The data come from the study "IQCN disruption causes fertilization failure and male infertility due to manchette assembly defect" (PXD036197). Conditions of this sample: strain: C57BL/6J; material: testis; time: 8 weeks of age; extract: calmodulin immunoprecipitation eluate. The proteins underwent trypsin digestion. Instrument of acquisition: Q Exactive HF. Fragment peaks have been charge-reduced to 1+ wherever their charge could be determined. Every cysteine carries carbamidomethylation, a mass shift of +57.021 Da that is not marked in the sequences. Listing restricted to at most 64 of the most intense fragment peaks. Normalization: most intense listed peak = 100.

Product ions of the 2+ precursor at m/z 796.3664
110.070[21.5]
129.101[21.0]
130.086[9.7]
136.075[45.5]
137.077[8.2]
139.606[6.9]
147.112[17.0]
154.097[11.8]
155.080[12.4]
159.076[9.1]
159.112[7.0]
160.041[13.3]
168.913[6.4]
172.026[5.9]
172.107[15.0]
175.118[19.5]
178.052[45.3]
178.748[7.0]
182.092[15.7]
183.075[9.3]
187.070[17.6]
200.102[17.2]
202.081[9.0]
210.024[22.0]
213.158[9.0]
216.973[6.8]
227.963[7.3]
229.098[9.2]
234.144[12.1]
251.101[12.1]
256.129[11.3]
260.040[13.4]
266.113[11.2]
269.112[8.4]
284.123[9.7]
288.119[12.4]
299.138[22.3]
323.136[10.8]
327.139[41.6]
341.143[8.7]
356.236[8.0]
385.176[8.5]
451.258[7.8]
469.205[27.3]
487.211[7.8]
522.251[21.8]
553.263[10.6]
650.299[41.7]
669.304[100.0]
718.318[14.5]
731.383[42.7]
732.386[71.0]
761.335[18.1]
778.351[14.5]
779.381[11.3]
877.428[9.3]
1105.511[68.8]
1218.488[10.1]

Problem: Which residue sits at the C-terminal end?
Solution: Residue: lysine (K).

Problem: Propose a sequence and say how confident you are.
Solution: QATGEPMVQGTEESK [99%]

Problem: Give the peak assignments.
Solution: {"129.10": "y1-H2O", "130.09": "y1-NH3", "147.11": "y1", "172.11": "a2", "182.09": "b2-H2O", "183.08": "b2-NH3", "200.10": "b2", "234.14": "y2", "284.12": "b3-NH3", "288.12": "int(TGE)", "341.14": "b4-NH3", "469.21": "b5-H2O", "487.21": "b5", "553.26": "y10(2+)", "650.30": "y6", "761.34": "y7-NH3", "778.35": "y7", "877.43": "y8", "1105.51": "y10"}